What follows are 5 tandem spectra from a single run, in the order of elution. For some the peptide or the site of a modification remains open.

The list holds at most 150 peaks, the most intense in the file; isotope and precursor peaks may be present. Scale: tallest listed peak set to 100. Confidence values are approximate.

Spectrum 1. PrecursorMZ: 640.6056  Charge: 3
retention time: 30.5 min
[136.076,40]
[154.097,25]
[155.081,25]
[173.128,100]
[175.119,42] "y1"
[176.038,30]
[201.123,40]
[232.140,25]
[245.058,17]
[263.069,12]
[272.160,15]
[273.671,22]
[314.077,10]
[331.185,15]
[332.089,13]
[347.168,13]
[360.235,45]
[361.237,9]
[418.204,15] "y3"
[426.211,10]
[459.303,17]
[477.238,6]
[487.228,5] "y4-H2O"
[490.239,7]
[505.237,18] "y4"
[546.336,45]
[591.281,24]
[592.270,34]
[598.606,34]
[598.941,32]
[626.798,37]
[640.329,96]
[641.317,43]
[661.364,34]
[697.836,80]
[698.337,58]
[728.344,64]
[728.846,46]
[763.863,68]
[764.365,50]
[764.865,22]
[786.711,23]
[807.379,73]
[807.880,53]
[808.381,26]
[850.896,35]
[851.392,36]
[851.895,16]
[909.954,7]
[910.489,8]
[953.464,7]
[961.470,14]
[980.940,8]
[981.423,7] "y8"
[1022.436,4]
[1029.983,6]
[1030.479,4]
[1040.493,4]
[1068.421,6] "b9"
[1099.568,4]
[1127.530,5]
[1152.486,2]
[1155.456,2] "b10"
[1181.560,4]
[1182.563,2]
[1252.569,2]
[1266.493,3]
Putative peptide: RSCQMEFGESIM(ox)SENR
Estimated probability: 65%
Alternative assignments: anything else (prob. 35%)

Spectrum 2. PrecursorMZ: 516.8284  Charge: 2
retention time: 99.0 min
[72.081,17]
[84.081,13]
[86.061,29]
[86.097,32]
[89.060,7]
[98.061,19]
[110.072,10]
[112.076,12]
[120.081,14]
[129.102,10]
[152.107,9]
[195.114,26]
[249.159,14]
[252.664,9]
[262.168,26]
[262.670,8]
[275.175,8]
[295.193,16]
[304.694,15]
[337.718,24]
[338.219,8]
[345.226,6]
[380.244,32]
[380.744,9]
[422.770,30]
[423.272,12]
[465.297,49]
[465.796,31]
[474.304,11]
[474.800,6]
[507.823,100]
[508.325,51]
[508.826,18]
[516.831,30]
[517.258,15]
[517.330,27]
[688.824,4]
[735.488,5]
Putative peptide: no reliable match

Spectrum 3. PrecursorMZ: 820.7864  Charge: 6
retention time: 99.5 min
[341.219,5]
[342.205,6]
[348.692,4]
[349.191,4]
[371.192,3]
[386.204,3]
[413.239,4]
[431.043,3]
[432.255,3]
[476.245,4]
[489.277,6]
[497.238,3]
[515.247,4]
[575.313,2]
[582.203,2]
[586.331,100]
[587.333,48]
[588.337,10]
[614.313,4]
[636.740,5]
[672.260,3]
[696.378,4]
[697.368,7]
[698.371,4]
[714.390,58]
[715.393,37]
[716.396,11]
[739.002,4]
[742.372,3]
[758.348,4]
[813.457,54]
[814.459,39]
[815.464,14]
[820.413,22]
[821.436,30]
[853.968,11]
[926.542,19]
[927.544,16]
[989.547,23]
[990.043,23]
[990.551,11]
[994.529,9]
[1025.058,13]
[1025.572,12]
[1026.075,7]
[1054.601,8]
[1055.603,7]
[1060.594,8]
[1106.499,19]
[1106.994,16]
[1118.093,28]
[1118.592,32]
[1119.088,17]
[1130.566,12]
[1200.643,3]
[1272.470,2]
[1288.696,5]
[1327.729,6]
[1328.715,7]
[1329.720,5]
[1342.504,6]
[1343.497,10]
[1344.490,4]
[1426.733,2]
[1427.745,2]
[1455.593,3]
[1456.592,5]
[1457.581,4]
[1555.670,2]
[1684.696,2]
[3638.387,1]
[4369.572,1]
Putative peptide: no peptide assigned

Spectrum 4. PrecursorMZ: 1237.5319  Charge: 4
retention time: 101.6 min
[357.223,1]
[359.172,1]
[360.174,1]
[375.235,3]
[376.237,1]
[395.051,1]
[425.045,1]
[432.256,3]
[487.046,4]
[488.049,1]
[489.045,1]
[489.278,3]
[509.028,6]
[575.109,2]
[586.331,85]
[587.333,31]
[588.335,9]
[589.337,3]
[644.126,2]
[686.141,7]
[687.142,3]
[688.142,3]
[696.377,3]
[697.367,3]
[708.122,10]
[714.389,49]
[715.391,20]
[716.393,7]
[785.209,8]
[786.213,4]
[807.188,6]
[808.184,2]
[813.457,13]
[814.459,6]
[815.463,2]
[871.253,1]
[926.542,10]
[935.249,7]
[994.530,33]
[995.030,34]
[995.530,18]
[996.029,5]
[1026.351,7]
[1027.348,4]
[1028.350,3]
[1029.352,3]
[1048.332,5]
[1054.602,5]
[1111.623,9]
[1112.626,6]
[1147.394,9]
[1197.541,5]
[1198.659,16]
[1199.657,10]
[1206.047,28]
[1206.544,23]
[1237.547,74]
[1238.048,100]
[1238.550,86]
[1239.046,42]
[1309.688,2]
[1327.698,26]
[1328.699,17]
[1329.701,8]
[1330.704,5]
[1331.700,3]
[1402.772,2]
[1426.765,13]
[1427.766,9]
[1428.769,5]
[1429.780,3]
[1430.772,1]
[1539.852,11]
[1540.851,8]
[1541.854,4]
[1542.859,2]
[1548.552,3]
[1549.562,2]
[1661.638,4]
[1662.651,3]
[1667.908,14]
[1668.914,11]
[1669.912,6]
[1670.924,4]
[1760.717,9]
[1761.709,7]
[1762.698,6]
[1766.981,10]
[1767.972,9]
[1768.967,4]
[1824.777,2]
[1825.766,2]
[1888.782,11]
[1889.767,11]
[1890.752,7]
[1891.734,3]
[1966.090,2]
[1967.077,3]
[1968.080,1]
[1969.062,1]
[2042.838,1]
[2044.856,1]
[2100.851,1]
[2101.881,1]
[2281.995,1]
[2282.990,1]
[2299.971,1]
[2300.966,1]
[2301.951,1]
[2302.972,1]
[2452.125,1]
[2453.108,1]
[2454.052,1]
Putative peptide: no reliable match

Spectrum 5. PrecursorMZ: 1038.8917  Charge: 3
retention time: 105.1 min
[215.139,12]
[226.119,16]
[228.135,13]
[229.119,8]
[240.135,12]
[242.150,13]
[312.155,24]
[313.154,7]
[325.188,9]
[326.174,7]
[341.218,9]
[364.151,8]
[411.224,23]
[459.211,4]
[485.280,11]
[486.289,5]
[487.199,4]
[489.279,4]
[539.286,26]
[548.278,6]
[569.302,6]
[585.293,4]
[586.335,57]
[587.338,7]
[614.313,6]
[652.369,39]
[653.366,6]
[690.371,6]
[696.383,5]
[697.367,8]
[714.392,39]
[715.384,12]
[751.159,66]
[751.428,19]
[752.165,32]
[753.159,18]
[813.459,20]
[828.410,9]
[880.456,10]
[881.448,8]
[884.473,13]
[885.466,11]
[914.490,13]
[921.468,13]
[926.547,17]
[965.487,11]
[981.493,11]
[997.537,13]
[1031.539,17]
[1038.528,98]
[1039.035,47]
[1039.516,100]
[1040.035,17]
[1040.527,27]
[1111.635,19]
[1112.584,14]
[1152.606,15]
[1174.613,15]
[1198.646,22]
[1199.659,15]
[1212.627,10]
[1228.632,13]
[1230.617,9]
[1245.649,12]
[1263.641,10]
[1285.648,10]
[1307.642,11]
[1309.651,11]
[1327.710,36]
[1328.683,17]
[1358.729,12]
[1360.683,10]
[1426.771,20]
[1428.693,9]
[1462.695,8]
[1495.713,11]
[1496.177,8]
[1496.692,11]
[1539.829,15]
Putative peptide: not identified

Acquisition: Sample from Mus musculus. Sample conditions: material: nuclear extract; extract: GFP-trap immunoprecipitate. The digestion used trypsin. Instrument = Q Exactive HF-X; fragmentation = HCD.